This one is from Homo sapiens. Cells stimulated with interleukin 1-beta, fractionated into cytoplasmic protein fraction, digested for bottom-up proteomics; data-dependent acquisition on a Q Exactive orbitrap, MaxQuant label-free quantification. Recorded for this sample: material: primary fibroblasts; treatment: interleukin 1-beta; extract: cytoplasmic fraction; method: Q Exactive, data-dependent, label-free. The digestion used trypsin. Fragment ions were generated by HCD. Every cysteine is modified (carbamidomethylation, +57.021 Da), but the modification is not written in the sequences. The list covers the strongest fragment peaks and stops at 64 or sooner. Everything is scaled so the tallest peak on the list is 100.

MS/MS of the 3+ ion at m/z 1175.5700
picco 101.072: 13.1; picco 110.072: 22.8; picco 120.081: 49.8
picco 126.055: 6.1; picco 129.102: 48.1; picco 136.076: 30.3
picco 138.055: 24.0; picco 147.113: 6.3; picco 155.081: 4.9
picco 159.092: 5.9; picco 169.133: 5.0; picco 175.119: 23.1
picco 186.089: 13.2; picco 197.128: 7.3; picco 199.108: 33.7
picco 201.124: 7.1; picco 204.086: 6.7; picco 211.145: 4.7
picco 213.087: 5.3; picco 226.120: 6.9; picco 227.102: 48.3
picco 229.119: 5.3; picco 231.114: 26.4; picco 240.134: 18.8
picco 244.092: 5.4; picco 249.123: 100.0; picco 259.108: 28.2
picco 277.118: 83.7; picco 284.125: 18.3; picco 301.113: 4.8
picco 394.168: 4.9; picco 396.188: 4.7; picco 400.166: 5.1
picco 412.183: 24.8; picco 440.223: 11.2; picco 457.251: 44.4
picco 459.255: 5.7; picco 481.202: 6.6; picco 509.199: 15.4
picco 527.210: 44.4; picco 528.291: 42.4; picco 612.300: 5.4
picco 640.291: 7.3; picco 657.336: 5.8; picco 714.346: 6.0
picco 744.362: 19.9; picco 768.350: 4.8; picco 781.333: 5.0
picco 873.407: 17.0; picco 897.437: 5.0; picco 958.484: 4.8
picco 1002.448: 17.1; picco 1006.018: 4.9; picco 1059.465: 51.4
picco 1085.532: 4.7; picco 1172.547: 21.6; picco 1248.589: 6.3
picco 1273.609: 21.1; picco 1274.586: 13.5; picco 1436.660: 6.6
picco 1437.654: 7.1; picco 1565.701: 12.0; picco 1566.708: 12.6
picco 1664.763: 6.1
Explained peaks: 175.12 y1 +R, 457.25 y4 +PGQ, 528.29 y5 +A, 657.34 y6 +E, 744.36 y7 +S, 873.41 y8 +E, 1002.45 y9 +E, 1059.47 y10 +G, 1172.55 y11 +L, 1273.61 y12 +T, 1436.66 y13 +Y, 1565.70 y14 +E, 1664.76 y15 +V, 277.12 b2 +EF, 440.22 y4-NH3, 259.11 b2-H2O, 249.12 a2, 155.08 internal PG, 199.11 internal PE-CO, 201.12 internal DI-CO, 211.15 internal LP, 226.12 internal APG, 227.10 internal PE, 229.12 internal DI, 244.09 internal QD, 284.13 internal PEG, 301.11 internal GQD, 412.18 internal PEGQ, 527.21 internal PEGQD, 640.29 internal PEGQDI, 101.07 imm Q, 120.08 imm F, 136.08 imm Y, 1437.65 y13 iso1, 1566.71 y14 iso1
Potential peptides:
  EFLPEGQDIGAFVAEQKVEYTLGEESEAPGQR with an M+1 precursor (85%)
  something unlisted (15%)
PTMs: none; Chemical formula: C155H235N39O55; Intensity explained: 74%; Bond coverage: 14 of 31; Protein: Eukaryotic translation initiation factor 4 gamma 1 (EIF4G1, Q04637); Location: 1405-1436; Observed mass: 3523.688 Da (M+1 peak)